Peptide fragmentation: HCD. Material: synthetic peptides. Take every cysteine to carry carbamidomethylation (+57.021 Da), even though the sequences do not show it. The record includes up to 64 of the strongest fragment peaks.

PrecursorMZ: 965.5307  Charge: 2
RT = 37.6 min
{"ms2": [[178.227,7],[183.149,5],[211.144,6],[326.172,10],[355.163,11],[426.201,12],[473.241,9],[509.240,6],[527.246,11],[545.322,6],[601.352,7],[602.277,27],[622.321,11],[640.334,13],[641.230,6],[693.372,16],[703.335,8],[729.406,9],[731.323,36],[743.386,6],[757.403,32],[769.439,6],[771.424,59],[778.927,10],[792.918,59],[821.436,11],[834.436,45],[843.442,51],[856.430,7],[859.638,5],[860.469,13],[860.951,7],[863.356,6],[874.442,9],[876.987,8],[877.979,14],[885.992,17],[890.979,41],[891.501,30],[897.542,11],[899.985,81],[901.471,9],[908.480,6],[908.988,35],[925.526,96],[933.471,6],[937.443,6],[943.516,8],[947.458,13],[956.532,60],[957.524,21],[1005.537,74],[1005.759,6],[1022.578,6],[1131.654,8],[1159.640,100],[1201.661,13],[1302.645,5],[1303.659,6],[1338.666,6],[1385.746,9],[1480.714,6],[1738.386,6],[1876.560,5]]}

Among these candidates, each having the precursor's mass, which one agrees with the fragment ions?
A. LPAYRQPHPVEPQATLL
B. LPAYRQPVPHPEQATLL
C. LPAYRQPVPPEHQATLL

(B)

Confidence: 99%
Identified fragments: 183.149: a2; 211.144: b2; 355.163: internal-PEQ; 426.201: internal-PEQA; 527.246: internal-PEQAT; 545.322: y5; 601.352: b5; 640.334: internal-PEQATL; 693.372: b12^2; 729.406: b6; 757.403: b13^2; 771.424: y7; 792.918: b14^2; 834.436: b15-18^2; 843.442: b15^2; 860.469: y15^2; 890.979: b16-18^2; 899.985: b16^2; 908.480: y8; 908.988: y16^2; 925.526: b8; 956.532: p-18^2; 1005.537: y9; 1022.578: b9; 1159.640: b10; 1201.661: y11; 1385.746: b12